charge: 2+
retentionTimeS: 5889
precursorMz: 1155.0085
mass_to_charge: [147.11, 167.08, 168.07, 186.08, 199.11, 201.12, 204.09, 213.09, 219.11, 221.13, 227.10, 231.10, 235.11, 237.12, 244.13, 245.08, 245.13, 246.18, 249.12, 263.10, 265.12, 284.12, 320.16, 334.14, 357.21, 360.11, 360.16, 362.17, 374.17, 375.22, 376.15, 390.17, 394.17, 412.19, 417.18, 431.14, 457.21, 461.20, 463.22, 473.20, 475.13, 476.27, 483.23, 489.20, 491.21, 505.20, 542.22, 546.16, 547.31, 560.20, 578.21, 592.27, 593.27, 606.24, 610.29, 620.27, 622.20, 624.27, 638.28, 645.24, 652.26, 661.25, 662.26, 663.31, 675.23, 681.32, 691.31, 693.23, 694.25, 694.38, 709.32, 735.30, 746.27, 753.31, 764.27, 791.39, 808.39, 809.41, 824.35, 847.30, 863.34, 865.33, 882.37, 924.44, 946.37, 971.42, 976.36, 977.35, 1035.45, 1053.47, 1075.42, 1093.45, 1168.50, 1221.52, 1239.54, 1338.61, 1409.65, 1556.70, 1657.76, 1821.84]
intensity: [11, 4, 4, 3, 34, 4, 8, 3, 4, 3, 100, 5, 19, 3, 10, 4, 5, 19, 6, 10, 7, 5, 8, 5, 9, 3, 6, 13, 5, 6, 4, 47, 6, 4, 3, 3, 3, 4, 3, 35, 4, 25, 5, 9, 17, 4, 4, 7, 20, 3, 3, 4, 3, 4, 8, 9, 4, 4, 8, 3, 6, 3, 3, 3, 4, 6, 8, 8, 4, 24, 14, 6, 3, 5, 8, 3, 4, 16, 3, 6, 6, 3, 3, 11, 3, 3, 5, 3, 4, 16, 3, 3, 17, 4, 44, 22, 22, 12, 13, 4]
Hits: {"DFPEYTFAVADEDDFATEVK": 0.99}
Mods: none
Molecular formula: C105H145N21O38
Monoisotopic mass: 2308.0059 Da
Share of listed intensity explained: 74%
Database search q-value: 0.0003
From protein: Protein disulfide-isomerase (PDIA4, F6WGL8)
Organism: Equus caballus
Order taken from the database: D1-F2
Ion assignments:
int(PE)	227.10
int(PEY)	390.17
y(11)	1239.54
int(PE-28)	199.11
y(4)	476.27
y(6)	694.38
y(13)	1409.65
y(12)	1338.61
y(5)	547.31
y(2)	246.18
a(2)	235.11
y(10)	1168.50
int(PEYT)	491.21
y(9)	1053.47
y(7)	809.41
int(PEYTFA)	709.32
y(15)	1657.76
y(14)	1556.70
y(8)	924.44
y(1)	147.11
b(2)	263.10
y(11)^2+	620.27
y(3)-18	357.21
b(4)	489.20
int(TFA)	320.16
int(PEYTF)	638.28
int(YT)	265.12
y(3)	375.22
b(3)	360.16
int(YTF-18)	394.17
int(TF)	249.12
b(6)-18	735.30
b(5)	652.26
int(FPE)	374.17
int(FP)	245.13
int(TE)	231.10
int(DFA)	334.14
b(6)	753.31
int(YTFA)	483.23
int(DEDD)	475.13
a(4)	461.20
int(FA)	219.11
a(5)	624.27
y(11)-18	1221.52
int(DE)	245.08
int(YTF)	412.19
int(TF-28)	221.13
b(7)-18	882.37
b(8)	971.42
int(DED)	360.11
y(7)-18	791.39
int(YT-28)	237.12
int(TE-18)	213.09
int(ADED)	431.14

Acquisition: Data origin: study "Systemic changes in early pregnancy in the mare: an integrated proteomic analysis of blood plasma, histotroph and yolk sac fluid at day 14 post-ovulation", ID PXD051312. Organism: Equus caballus. Plasma lysed in Na2CO3 with inhibitors, sonicated, urea/thiourea denatured, reduced (DTT), alkylated (iodoacetamide), Lys-C/trypsin digested, lipids precipitated with formic acid, desalted; processed in batches of 12; LC-MS/MS on Orbitrap (Exactive Plus / Exploris 480). Proteins were subjected to digestion with trypsin. Precursor fragmentation: HCD.